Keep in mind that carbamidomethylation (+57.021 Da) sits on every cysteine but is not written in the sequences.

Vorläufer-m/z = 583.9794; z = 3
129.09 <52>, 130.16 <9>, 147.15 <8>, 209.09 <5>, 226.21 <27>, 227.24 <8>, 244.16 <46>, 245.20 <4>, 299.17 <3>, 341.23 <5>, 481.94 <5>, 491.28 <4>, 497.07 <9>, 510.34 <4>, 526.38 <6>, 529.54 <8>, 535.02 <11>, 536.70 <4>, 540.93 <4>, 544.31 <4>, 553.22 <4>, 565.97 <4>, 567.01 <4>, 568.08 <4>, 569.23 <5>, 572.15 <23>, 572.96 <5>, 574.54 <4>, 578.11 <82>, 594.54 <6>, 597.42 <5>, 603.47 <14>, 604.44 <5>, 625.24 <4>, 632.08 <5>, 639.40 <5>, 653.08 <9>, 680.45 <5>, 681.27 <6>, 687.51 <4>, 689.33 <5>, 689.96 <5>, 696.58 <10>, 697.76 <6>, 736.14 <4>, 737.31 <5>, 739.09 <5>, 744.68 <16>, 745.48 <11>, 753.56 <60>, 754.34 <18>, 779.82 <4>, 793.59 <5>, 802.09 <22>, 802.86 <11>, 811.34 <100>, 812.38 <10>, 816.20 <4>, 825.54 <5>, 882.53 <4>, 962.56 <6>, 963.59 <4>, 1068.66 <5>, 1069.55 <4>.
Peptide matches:
  KDNSVHWERPQKPK via the M+1 peak, probability 90%
  KTTLTSHVLSHGESPR, probability 5%
Mods: none
Theoretical neutral mass: 1747.9118 Da
Explained intensity: 45%
Precursor neutral mass: 1748.916 Da (M+1 peak)
Residues the ladder does not order: D2-N3, E8-R9, K12-P13
Peak identities (top candidate):
811.34  y13(2+)
129.09  y1-H2O
244.16  y2 or b2
226.21  y2-H2O or b2-H2O
802.09  b13(2+) or y13-H2O(2+)
744.68  b12-H2O(2+) or y12-H2O(2+)
603.47  y9(2+)
696.58  y11(2+)
653.08  y10(2+)
147.15  y1
681.27  b6
689.33  b11(2+)
1068.66  y8
597.42  y5
625.24  b10(2+)
544.31  b5
882.53  y7
299.17  y5(2+)

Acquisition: The analysed material came from Homo sapiens. Sample details: material: cerebrospinal fluid; time: first demyelinating attack. Enzyme used for proteolysis: trypsin. The spectra were recorded on Orbitrap Fusion. Fragment tolerance: 0.5 m/z.